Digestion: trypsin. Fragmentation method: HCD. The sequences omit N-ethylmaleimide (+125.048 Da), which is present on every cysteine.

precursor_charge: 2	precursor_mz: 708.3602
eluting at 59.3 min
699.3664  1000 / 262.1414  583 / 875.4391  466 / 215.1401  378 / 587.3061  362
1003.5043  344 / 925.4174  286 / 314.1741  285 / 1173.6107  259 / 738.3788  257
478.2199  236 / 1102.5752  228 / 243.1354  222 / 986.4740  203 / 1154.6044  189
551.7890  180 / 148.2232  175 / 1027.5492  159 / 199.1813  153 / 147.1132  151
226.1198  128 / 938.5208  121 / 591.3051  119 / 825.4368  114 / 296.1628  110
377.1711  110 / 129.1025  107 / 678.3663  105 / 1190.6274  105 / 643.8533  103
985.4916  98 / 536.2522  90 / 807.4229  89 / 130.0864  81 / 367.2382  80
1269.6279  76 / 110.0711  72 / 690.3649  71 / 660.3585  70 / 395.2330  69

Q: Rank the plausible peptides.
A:
- ELAVQHFITDDK	99%

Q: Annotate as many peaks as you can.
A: 110.0711: immonium H, 129.1025: y1-H2O, 130.0864: y1-NH3, 147.1132: y1, 215.1401: a2, 243.1354: b2, 262.1414: y2, 296.1628: b3-H2O, 314.1741: b3, 377.1711: y3, 395.2330: b4-H2O, 478.2199: y4, 551.7890: y9++, 587.3061: y10++, 591.3051: y5, 643.8533: y11++, 660.3585: b6-H2O, 678.3663: b6, 699.3664: precursor-H2O++, 738.3788: y6, 807.4229: b7-H2O, 825.4368: b7, 875.4391: y7, 938.5208: b8, 985.4916: y8-H2O, 986.4740: y8-NH3, 1003.5043: y8, 1102.5752: y9, 1154.6044: b10, 1173.6107: y10, 1269.6279: b11

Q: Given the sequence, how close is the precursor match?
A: Theory gives m/z 708.3619; the error is then -2.4 ppm.

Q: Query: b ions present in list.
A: b2, b3, b6, b7, b8, b10 and b11.

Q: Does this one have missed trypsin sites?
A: No missed sites.